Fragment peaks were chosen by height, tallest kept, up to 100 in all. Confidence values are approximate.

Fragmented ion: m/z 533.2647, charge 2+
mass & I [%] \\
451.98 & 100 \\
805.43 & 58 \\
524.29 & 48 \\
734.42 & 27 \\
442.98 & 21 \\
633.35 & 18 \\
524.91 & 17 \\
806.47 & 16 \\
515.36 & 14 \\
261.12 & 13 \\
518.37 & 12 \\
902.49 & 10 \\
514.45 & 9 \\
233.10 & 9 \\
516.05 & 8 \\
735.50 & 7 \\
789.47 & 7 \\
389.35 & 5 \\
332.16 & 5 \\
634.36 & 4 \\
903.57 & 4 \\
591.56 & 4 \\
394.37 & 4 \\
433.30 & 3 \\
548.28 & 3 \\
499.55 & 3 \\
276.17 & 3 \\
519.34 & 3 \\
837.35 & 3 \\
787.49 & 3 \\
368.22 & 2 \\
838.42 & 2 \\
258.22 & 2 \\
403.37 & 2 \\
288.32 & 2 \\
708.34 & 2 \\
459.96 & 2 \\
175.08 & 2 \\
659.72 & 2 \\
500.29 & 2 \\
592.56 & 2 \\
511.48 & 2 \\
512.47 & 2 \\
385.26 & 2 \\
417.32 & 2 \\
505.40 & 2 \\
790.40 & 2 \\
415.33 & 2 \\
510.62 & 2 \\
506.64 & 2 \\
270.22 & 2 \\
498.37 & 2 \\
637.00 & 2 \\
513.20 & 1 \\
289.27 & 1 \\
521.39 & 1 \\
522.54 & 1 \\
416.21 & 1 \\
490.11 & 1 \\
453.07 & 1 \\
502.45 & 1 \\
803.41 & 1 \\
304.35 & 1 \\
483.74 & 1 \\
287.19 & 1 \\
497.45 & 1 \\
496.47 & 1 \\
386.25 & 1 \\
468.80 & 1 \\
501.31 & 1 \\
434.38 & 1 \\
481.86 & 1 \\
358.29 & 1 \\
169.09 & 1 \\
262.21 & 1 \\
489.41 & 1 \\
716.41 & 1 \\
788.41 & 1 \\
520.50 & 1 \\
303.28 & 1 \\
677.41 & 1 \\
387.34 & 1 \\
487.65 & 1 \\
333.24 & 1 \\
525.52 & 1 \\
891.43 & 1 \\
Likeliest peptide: YPATDETLR [confident]
PTMs: none
Molecular formula: C46H72N12O17
Calculated mass: 1064.5138 Da
Error: +0.9 ppm
Share of listed intensity explained: 72%
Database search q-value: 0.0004
What each peak is: 288.32 (y2), 389.35 (y3), 518.37 (y4), 633.35 (y5), 734.42 (y6), 805.43 (y7), 403.37 (y7^2), 902.49 (y8), 451.98 (y8^2), 261.12 (b2), 332.16 (b3), 433.30 (b4), 548.28 (b5), 787.49 (y7-H2O), 394.37 (y7-H2O^2), 442.98 (y8-H2O^2), 233.10 (a2), 524.29 (parent-H2O^2), 434.38 (b4+i), 519.34 (y4+i), 634.36 (y5+i), 735.50 (y6+i), 806.47 (y7+i), 903.57 (y8+i)

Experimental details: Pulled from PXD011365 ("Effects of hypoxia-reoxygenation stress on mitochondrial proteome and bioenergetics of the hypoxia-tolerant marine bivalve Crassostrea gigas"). The sample comes from Magallana gigas. Cleaved with trypsin. Note that fragmentation was by CID. Fragment m/z values are accurate only to about 0.5.